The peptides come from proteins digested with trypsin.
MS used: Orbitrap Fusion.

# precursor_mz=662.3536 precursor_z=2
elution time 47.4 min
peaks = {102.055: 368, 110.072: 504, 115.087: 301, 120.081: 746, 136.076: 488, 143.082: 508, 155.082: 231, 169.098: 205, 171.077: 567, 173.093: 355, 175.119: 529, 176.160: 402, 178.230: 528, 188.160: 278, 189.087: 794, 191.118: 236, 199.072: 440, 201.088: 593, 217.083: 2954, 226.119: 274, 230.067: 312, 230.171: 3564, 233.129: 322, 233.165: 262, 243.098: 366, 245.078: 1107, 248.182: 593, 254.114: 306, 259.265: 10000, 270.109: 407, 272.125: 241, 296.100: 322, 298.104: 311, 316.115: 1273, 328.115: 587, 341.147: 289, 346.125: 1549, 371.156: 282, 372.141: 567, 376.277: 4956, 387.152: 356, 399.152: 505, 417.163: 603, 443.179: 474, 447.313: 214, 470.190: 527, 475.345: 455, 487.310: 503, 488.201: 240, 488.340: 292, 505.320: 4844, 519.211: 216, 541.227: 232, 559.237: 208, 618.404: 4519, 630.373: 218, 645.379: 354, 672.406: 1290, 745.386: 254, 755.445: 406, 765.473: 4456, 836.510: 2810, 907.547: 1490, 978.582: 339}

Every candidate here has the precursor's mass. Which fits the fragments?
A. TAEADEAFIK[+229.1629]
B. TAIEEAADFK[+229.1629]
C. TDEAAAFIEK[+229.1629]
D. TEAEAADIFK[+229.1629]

C - TDEAAAFIEK[+229.1629]. Per candidate, the matched b and y ions number 4 for A, 2 for B, 12 for C and 1 for D.

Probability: 0.99
Peak labels:
m/z 102.055: immonium E
m/z 115.087: internal AA-CO
m/z 120.081: immonium F
m/z 143.082: internal AA
m/z 173.093: internal EA-CO
m/z 189.087: a2
m/z 199.072: b2-H2O
m/z 201.088: internal EA
m/z 217.083: b2
m/z 230.171: tag ion
m/z 245.078: internal DE
m/z 254.114: internal EAA-H2O
m/z 272.125: internal EAA
m/z 298.104: internal DEA-H2O
m/z 316.115: internal DEA
m/z 328.115: b3-H2O
m/z 346.125: b3
m/z 376.277: y1
m/z 387.152: internal DEAA
m/z 399.152: b4-H2O
m/z 417.163: b4
m/z 470.190: b5-H2O
m/z 487.310: y2-H2O
m/z 488.201: b5
m/z 505.320: y2
m/z 541.227: b6-H2O
m/z 559.237: b6
m/z 618.404: y3
m/z 765.473: y4
m/z 836.510: y5
m/z 907.547: y6
m/z 978.582: y7